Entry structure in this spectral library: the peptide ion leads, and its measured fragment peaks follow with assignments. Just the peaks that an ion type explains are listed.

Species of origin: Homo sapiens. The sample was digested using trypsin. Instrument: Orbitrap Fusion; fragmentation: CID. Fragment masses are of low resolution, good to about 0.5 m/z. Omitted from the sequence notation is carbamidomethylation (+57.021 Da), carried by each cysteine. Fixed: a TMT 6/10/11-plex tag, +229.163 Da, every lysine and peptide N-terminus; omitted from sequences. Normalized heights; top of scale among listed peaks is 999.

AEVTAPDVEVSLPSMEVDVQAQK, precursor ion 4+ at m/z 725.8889
	711.92: 999 <b12-H2O++>
	376.29: 786 <y1>
	655.41: 604 <b11-H2O++>
	831.05: 587 <y13++>
	664.35: 518 <b11++>
	620.91: 469 <b10++>
	787.51: 457 <y12++>
	575.25: 329 <y3>
	703.58: 325 <y4>
	701.40: 307 <b5>
	1012.57: 281 <b8>
	682.44: 252 <y10++>
	731.13: 224 <y11++>
	917.57: 208 <y6>
	704.70: 193 <y4 isotope>
	1013.37: 189 <b8 isotope>
	504.30: 122 <y2>
	377.21: 117 <y1 isotope>
P(correct): 99%

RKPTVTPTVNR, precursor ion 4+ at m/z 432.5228
	586.33: 999 <y5>
	420.90: 608 <b3++>
	428.03: 587 <p-H2O++++>
	489.33: 485 <y4>
	670.52: 439 <b8++>
	293.67: 409 <y5++>
	587.25: 353 <y5 isotope>
	388.31: 287 <y3>
	175.11: 225 <y1>
P(correct): 99%

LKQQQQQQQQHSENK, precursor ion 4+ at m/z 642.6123
	799.12: 999 <b9++>
	863.17: 976 <b10++>
	706.44: 875 <y4>
	606.75: 586 <b6++>
	671.12: 410 <b7++>
	619.39: 403 <y3>
	621.44: 385 <b11+++>
	490.33: 384 <y2>
	843.43: 305 <y5>
	731.70: 304 <b14+++>
	734.84: 281 <b8++>
	543.05: 265 <b5++>
	478.97: 249 <b4++>
	422.44: 243 <y5++>
	707.45: 214 <y4 isotope>
	742.59: 123 <y10++ or y14+++>
	350.83: 105 <b2++>
	620.38: 104 <y3 isotope>
	825.45: 77 <y5-H2O>
	491.18: 67 <y2 isotope>
P(correct): 99%